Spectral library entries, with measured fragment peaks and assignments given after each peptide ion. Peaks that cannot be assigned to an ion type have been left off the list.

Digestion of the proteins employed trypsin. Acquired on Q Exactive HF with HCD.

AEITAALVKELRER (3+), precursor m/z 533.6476
pic 173.092 / 226 <a2>,
pic 175.119 / 131 <y1>,
pic 187.145 / 42 <internal IT-CO>,
pic 197.129 / 96 <internal IT-H2O>,
pic 201.087 / 370 <b2>,
pic 215.140 / 239 <internal IT>,
pic 226.119 / 37 <internal TAA-H2O>,
pic 243.134 / 41 <internal EI>,
pic 244.129 / 88 <internal TAA>,
pic 256.166 / 34 <internal AAL>,
pic 286.177 / 34 <a3>,
pic 287.177 / 39 <y4++>,
pic 314.171 / 31 <b3>,
pic 357.214 / 74 <internal VKE>,
pic 415.748 / 45 <y6++>,
pic 521.823 / 36 <y8++>,
pic 557.343 / 112 <y9++>,
pic 584.345 / 31 <y10-NH3++>,
pic 592.860 / 271 <y10++>,
pic 634.383 / 35 <y11-H2O++>,
pic 634.873 / 109 <y11-NH3++>,
pic 643.383 / 999 <y11++>,
pic 685.363 / 45 <y5-NH3>,
pic 690.924 / 32 <y12-H2O++>,
pic 691.418 / 80 <y12-NH3++>,
pic 699.926 / 590 <y12++>,
pic 702.391 / 36 <y5>,
pic 755.449 / 47 <y13-H2O++>,
pic 755.940 / 33 <y13-NH3++>,
pic 764.451 / 77 <y13++>,
pic 813.461 / 74 <y6-NH3>,
pic 830.484 / 67 <y6>,
pic 912.527 / 47 <y7-NH3>,
pic 929.557 / 37 <y7>
Assignment confidence: almost certain

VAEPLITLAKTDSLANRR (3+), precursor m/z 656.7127
pic 143.118 / 110 <a2>,
pic 171.113 / 179 <b2>,
pic 175.120 / 142 <y1>,
pic 183.149 / 296 <internal PL-CO>,
pic 185.129 / 86 <internal LA>,
pic 197.129 / 71 <internal IT-H2O>,
pic 199.181 / 122 <internal LI-CO>,
pic 200.140 / 217 <internal AK>,
pic 211.145 / 344 <internal PL>,
pic 215.139 / 80 <internal IT>,
pic 217.082 / 107 <internal TD>,
pic 227.176 / 127 <internal LI>,
pic 324.228 / 62 <internal PLI>,
pic 358.713 / 97 <y6++>,
pic 557.002 / 85 <y15+++>,
pic 566.312 / 61 <y10++>,
pic 622.858 / 147 <y11++>,
pic 623.357 / 153 <y11++ M+1>,
pic 664.876 / 64 <y12-NH3++>,
pic 673.382 / 671 <y12++>,
pic 716.418 / 191 <y6>,
pic 729.925 / 420 <y13++>,
pic 786.468 / 271 <y14++>,
pic 826.485 / 155 <y15-NH3++>,
pic 834.992 / 999 <y15++>,
pic 899.517 / 125 <y16++>,
pic 935.037 / 159 <y17++>
Assignment confidence: almost certain

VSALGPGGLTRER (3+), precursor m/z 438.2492
pic 102.056 / 256 <imm(E)>,
pic 112.087 / 144 <imm(R-NH3)>,
pic 127.087 / 127 <internal GP-CO>,
pic 131.082 / 127 <internal SA-CO>,
pic 143.119 / 119 <internal LG-CO>,
pic 155.082 / 89 <internal GP>,
pic 157.134 / 146 <internal AL-CO>,
pic 159.076 / 87 <internal SA>,
pic 159.113 / 186 <a2>,
pic 169.097 / 275 <b2-H2O>,
pic 171.113 / 96 <internal LG>,
pic 175.119 / 515 <y1>,
pic 185.129 / 89 <internal AL>,
pic 187.108 / 232 <b2>,
pic 212.103 / 112 <internal GPG>,
pic 215.139 / 104 <internal LT>,
pic 228.135 / 97 <internal GGL>,
pic 240.135 / 460 <b3-H2O>,
pic 258.145 / 197 <b3>,
pic 394.721 / 78 <y7++>,
pic 434.735 / 134 <y8-NH3++>,
pic 443.249 / 360 <y8++>,
pic 463.245 / 104 <y9-NH3++>,
pic 471.760 / 557 <y9++>,
pic 528.305 / 237 <y10++>,
pic 563.821 / 500 <y11++>,
pic 598.331 / 85 <y12-H2O++>,
pic 607.336 / 999 <y12++>,
pic 714.390 / 83 <y6-NH3>,
pic 771.407 / 228 <y7-NH3>,
pic 868.465 / 128 <y8-NH3>,
pic 925.492 / 132 <y9-NH3>,
pic 942.504 / 86 <y9>
Assignment confidence: almost certain

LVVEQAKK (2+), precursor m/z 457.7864
pic 72.082 / 622 <imm(V)>,
pic 84.045 / 202 <imm(E-H2O)>,
pic 84.082 / 649 <imm(K-NH3)>,
pic 86.097 / 999 <imm(L/I)>,
pic 101.072 / 120 <imm(Q)>,
pic 101.108 / 44 <imm(K)>,
pic 102.056 / 115 <imm(E)>,
pic 129.103 / 491 <y1-H2O>,
pic 130.087 / 91 <y1-NH3>,
pic 147.113 / 99 <y1>,
pic 185.165 / 345 <a2>,
pic 213.160 / 188 <b2>,
pic 275.209 / 52 <y2>,
pic 346.245 / 51 <y3>,
pic 357.177 / 58 <internal VEQ>,
pic 603.340 / 79 <y5>,
pic 702.413 / 248 <y6>,
pic 801.475 / 24 <y7>
Assignment confidence: almost certain